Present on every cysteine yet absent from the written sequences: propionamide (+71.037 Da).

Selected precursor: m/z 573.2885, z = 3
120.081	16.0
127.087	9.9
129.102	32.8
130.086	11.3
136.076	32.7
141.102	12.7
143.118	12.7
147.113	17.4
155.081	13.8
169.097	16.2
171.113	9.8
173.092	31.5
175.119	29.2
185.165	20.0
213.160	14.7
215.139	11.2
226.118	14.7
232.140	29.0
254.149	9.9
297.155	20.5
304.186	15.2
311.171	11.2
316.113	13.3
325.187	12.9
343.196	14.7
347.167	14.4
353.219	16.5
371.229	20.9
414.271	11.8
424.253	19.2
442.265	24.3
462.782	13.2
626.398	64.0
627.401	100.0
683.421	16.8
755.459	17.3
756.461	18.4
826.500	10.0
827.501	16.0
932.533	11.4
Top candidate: N(deam)EGRDYVAEGPQILR (confidence 55%)
Neutral mass: 1716.844 Da
Matched peaks:
120.081	16.0 = none
127.087	9.9 = none
129.102	32.8 = none
130.086	11.3 = none
136.076	32.7 = imm. Y
141.102	12.7 = none
143.118	12.7 = none
147.113	17.4 = none
155.081	13.8 = none
169.097	16.2 = none
171.113	9.8 = none
173.092	31.5 = none
175.119	29.2 = y_1
185.165	20.0 = none
213.160	14.7 = none
215.139	11.2 = none
226.118	14.7 = none
232.140	29.0 = none
254.149	9.9 = none
297.155	20.5 = none
304.186	15.2 = none
311.171	11.2 = none
316.113	13.3 = none
325.187	12.9 = none
343.196	14.7 = none
347.167	14.4 = none
353.219	16.5 = none
371.229	20.9 = none
414.271	11.8 = none
424.253	19.2 = none
442.265	24.3 = none
462.782	13.2 = none
626.398	64.0 = y_5
627.401	100.0 = none
683.421	16.8 = y_6
755.459	17.3 = none
756.461	18.4 = none
826.500	10.0 = none
827.501	16.0 = none
932.533	11.4 = none

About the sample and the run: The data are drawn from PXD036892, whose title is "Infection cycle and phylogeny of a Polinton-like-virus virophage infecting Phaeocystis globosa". The digestion used trypsin. How were the ions fragmented? By HCD.